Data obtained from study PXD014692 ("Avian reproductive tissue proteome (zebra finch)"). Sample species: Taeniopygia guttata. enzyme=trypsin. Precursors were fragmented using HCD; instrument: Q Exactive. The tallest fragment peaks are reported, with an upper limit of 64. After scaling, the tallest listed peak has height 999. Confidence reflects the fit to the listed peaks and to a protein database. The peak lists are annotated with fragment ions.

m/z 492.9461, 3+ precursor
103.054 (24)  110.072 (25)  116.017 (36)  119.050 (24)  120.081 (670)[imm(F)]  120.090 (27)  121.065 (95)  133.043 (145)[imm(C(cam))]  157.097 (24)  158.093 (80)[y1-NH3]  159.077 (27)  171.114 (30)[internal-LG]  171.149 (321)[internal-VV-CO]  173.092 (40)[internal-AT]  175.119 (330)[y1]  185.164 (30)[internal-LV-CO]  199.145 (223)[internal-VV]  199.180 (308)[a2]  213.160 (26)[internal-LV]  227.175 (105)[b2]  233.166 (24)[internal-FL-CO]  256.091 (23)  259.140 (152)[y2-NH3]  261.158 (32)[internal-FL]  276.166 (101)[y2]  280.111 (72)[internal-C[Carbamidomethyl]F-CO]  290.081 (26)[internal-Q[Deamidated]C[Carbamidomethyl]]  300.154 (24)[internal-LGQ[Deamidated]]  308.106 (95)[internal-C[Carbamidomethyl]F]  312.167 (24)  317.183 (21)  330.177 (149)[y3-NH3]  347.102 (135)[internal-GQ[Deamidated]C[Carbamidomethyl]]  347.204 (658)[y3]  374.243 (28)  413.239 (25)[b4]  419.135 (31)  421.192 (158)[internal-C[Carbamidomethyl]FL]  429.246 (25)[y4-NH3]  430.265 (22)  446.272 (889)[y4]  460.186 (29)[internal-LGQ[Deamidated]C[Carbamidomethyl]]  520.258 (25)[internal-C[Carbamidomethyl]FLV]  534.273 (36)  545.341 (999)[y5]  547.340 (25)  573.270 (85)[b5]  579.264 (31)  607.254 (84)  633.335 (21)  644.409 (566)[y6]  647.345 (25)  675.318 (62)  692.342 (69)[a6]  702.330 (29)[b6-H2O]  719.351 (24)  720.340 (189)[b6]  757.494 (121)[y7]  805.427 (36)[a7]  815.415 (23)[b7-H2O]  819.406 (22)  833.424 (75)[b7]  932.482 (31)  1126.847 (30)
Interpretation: LLGQ[Deamidated]C[Carbamidomethyl]FLVVVATR
Estimated probability: 0.98
Could also be: none
Calculated monoisotopic mass: 1475.8170 Da | Error: -0.4 ppm | Measured neutral mass: 1475.816 Da | Stretches of unproven order: G3-Q4